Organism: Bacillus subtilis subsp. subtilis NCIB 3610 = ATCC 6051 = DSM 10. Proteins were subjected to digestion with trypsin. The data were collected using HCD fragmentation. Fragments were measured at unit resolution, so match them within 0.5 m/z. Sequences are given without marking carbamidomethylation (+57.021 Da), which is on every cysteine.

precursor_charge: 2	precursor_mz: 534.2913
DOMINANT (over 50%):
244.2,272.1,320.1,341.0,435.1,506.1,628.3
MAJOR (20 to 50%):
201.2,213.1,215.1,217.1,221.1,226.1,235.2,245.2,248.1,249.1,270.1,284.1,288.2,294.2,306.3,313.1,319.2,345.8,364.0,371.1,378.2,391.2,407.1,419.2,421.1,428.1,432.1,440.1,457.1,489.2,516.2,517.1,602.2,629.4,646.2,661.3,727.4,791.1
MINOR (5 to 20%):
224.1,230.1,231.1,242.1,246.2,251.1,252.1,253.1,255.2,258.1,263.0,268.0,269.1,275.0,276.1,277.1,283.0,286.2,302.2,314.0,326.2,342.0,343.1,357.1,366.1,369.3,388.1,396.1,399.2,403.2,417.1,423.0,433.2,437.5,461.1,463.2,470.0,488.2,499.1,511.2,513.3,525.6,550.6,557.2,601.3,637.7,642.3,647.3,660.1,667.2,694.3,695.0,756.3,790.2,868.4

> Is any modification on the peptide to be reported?
Yes, specifically cyclisation to pyroglutamate on the N-terminus.

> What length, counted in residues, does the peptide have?
Peptide length = 11 residues.

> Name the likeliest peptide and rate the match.
1) [-17.0265]-QSAAVAEAIPK, probability 0.99

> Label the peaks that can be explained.
244.2,y2
557.2,y5
628.3,y6
727.4,y7
270.1,b3
341.0,b4
440.1,b5
511.2,b6
226.1,y2-H2O
252.1,b3-H2O
694.3,b8-NH3
242.1,a3
313.1,a4
629.4,y6 isotope